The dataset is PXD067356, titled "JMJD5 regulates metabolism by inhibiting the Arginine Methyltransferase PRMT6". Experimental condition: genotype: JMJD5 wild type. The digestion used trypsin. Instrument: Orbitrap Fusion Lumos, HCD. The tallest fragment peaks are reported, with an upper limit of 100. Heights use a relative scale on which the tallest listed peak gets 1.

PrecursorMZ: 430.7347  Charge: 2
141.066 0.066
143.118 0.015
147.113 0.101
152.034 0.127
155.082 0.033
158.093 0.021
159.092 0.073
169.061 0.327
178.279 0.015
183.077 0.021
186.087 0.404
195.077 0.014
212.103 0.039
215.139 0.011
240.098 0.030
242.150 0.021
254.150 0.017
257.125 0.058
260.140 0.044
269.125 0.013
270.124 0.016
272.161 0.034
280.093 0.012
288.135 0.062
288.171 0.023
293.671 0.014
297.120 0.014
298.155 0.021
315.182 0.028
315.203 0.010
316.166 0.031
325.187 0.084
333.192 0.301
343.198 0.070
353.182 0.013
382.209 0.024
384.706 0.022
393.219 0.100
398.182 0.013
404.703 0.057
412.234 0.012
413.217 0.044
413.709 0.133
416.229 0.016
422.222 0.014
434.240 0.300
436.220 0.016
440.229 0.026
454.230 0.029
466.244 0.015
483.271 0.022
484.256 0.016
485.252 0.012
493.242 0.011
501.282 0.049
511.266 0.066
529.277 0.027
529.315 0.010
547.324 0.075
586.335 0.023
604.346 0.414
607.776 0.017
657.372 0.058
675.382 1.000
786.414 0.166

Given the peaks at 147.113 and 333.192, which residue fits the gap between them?
Gap: 186.079 | Match: tryptophan (W) | Residue mass: 186.079

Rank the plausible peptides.
GQAGLTWK
Reliability: firm, 99%

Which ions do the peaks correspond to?
147.113 (y1) | 333.192 (y2) | 434.240 (y3) | 547.324 (y4) | 604.346 (y5) | 675.382 (y6) | 186.087 (b2) | 257.125 (b3) | 315.182 (y2-H2O) | 316.166 (y2-NH3) | 416.229 (y3-H2O) | 529.315 (y4-H2O) | 586.335 (y5-H2O) | 293.671 (y5-H2O++) | 657.372 (y6-H2O) | 786.414 (y7-NH3) | 393.219 (y7-H2O++) | 169.061 (b2-NH3) | 240.098 (b3-NH3) | 297.120 (b4-NH3) | 158.093 (a2) | 422.222 (precursor-NH3++) | 215.139 (int LT) | 242.150 (int AGL) | 254.150 (int GLT-H2O) | 260.140 (int TW-CO) | 270.124 (int TW-H2O) | 272.161 (int GLT) | 288.135 (int TW) | 343.198 (int AGLT) | 159.092 (Imm-W)

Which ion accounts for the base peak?
That's y6 at m/z 675.382, in other words the last 6 residues (AGLTWK), charge 1+.

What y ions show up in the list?
y1, y2, y3, y4, y5 and y6.

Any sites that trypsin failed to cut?
No missed sites.